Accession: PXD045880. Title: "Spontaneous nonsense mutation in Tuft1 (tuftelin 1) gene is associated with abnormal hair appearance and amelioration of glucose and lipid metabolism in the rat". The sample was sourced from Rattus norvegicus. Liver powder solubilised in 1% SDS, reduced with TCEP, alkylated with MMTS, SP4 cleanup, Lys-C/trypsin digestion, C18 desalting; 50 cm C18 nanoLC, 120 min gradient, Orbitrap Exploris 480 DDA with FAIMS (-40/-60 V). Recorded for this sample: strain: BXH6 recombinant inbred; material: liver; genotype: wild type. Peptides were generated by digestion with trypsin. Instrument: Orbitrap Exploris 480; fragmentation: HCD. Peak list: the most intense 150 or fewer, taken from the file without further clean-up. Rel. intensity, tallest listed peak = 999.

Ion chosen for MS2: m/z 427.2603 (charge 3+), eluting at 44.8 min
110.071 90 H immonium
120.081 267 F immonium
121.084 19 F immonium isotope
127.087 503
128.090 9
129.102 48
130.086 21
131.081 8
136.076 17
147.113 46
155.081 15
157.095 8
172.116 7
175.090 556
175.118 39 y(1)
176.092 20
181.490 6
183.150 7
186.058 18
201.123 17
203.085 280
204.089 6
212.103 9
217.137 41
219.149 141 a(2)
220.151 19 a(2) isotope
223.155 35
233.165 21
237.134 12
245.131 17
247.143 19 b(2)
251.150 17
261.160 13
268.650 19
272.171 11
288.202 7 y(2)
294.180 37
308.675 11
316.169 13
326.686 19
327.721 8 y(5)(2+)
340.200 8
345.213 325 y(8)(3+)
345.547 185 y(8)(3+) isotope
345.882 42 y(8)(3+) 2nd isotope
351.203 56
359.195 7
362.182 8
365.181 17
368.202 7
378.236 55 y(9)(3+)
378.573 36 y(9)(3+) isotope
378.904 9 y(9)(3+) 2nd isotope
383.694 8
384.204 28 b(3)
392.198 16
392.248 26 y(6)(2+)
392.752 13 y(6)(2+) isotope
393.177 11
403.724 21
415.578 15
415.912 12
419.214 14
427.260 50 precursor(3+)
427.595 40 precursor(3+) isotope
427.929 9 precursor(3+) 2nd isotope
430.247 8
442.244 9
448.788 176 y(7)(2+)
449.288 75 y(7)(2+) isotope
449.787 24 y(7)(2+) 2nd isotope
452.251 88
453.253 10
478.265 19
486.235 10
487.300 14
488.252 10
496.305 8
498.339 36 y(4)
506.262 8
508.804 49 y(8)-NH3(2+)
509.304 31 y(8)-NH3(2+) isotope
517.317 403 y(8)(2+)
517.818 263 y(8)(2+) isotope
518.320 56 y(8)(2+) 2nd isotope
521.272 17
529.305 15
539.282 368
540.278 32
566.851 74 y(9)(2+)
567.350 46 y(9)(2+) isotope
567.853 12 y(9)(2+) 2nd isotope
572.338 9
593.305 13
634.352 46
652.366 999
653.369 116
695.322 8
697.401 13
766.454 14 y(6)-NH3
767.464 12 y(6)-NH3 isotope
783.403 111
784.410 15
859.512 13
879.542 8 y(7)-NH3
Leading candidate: FVHIERPILR - near certain
Modifications: none | Chemical formula: C60H98N18O13 | Intensity explained: 40% | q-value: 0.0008 | Protein: Aspartyl aminopeptidase (Dnpep, A6JW17) | Protein positions: 159-168 | Taxon: Rattus norvegicus | Precursor neutral mass: 1278.759 Da | Residues whose order the peaks leave open: P7-I8